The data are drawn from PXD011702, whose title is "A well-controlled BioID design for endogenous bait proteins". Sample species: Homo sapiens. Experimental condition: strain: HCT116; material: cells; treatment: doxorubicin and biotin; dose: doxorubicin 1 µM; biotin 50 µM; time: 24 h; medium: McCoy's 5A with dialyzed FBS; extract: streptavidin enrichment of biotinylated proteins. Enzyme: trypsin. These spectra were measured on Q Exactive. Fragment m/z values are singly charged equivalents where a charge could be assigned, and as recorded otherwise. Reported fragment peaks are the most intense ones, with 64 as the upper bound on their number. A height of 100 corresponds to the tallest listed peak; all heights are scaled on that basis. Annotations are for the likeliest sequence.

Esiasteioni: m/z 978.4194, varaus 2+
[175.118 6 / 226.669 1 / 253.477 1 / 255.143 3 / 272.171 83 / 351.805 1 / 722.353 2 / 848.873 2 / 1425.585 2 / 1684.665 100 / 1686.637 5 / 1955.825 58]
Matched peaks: none
Proposed peptides: no reliable match